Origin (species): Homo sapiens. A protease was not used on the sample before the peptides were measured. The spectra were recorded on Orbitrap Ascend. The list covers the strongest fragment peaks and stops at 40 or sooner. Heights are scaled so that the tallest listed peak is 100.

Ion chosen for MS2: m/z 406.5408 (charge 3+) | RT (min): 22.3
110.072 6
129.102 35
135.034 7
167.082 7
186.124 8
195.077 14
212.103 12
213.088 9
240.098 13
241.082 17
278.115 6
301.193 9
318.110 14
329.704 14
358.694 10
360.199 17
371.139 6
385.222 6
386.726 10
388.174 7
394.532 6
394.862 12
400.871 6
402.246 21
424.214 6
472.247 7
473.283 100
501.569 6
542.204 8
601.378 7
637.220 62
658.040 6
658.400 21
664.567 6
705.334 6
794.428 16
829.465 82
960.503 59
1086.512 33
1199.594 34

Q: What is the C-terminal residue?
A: L/I, that is, leucine or isoleucine.

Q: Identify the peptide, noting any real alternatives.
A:
#1 QEMGNGKANRL (confident)

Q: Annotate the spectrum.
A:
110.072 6 unknown
129.102 35 unknown
135.034 7 unknown
167.082 7 unknown
186.124 8 int. GK
195.077 14 unknown
212.103 12 unknown
213.088 9 unknown
240.098 13 b2-18
241.082 17 b2-17
278.115 6 unknown
301.193 9 y5^2
318.110 14 int. EMG
329.704 14 y6^2
358.694 10 unknown
360.199 17 unknown
371.139 6 b3-18
385.222 6 y3-17
386.726 10 y7^2
388.174 7 unknown
394.532 6 unknown
394.862 12 unknown
400.871 6 unknown
402.246 21 y3
424.214 6 unknown
472.247 7 y9-17^2
473.283 100 y4
501.569 6 unknown
542.204 8 b5-18
601.378 7 y5
637.220 62 unknown
658.040 6 unknown
658.400 21 y6
664.567 6 unknown
705.334 6 unknown
794.428 16 unknown
829.465 82 y8
960.503 59 y9
1086.512 33 b10
1199.594 34 unknown

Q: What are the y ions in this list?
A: y3, y4, y5, y6, y7, y8 and y9.

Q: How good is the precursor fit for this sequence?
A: Error +1.9 ppm vs. calculated m/z 406.5400.

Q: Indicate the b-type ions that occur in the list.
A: b10.

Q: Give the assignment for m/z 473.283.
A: The peak at m/z 473.283 is assigned to y4, which represents the last 4 residues (ANRL), charge 1+.